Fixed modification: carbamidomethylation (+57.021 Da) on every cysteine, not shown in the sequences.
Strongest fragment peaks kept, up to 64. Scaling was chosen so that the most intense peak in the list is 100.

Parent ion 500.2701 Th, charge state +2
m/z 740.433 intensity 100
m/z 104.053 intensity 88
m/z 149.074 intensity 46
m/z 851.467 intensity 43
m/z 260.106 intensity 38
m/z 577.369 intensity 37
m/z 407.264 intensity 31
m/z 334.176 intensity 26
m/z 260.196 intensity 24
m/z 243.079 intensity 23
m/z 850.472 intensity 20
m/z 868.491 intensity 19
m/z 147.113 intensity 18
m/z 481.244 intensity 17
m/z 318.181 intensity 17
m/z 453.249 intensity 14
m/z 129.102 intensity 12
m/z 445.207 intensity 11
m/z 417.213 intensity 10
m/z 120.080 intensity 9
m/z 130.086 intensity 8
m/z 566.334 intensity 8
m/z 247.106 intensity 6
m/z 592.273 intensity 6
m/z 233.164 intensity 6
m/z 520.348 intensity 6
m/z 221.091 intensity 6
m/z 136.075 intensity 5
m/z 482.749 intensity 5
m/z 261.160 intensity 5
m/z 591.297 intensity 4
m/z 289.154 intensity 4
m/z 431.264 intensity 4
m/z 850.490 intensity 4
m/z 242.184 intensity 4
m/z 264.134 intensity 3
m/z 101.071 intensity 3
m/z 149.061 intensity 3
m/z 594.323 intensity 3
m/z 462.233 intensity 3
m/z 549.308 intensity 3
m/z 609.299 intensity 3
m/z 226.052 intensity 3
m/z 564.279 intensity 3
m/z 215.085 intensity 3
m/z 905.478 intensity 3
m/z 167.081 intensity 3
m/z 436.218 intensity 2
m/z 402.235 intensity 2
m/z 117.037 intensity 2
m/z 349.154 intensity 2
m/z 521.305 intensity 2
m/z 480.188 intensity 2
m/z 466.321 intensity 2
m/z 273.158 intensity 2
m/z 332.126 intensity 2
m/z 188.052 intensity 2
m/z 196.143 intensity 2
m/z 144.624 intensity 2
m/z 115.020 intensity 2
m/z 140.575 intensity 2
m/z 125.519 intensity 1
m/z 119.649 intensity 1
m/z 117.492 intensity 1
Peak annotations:
- 101.071: immonium Q
- 104.053: immonium M
- 120.080: immonium F
- 129.102: y1-H2O
- 130.086: y1-NH3
- 136.075: immonium Y
- 147.113: y1
- 221.091: YG internal
- 233.164: LF-CO internal
- 242.184: y2-H2O
- 243.079: b2-NH3
- 260.106: b2
- 260.196: y2
- 261.160: LF internal
- 318.181: GLF internal
- 334.176: YGL internal
- 407.264: y3
- 431.264: GLFL internal
- 462.233: QYGL internal
- 480.188: b4
- 481.244: YGLF internal
- 520.348: y4
- 577.369: y5
- 740.433: y6
- 851.467: y7-NH3
- 868.491: y7
First choice: MQYGLFLK
Probability correct: 0.99
Not ruled out: nothing close
Modified residues: none
Formula: C48H74N10O11S
Error: -0.3 ppm
Matched intensity: 74%
Measured neutral mass: 998.526 Da
Residues the ladder does not order: none

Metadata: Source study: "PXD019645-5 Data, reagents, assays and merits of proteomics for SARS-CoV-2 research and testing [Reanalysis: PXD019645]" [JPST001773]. Protease: trypsin. Spectrometer: Orbitrap Fusion Lumos.